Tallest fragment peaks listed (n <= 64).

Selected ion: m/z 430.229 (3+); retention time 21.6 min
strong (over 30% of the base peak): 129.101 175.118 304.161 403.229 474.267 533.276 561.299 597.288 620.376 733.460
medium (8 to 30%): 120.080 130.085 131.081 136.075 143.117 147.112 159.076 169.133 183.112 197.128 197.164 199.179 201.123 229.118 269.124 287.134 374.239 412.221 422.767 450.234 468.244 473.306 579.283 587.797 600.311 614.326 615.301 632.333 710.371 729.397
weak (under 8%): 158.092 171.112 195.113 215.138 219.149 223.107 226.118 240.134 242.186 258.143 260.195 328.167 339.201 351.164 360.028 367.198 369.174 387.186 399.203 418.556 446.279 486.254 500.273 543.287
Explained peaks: {"131.081": "int(SA-CO)", "143.117": "int(AV-CO)", "158.092": "y1-NH3+", "159.076": "int(SA)", "171.112": "int(AV)", "175.118": "y1+", "201.123": "a2+", "229.118": "b2+", "240.134": "int(KE-H2O)", "258.143": "int(KE)", "287.134": "y2-NH3+", "304.161": "y2+", "339.201": "b3-H2O+", "369.174": "int(KEE-H2O)", "387.186": "int(KEE)", "399.203": "b7-H2O++", "403.229": "y3+", "468.244": "b4-H2O+", "474.267": "y4+", "486.254": "b4+", "500.273": "int(KEEL)", "543.287": "y5-H2O+", "561.299": "y5+", "597.288": "b5-H2O+", "615.301": "b5+", "710.371": "b6-H2O+"}
Candidates, best first:
  EVKEELSAVER 0.99
Bond coverage: 8 of 10
From protein: Proliferation marker protein Ki-67 (MKI67, P46013)
Residues: 2611-2621
Taxon: Homo sapiens
Order taken from the database: E1-V2, K3-E4

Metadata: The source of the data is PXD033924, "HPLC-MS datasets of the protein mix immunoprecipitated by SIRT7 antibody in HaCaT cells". Sample organism: Homo sapiens. The sample: strain: HaCaT; material: keratinocyte cell lysate; medium: DMEM with 10% fetal bovine serum. Proteins were cut into peptides with trypsin. Recorded with HCD fragmentation (instrument: Orbitrap Fusion).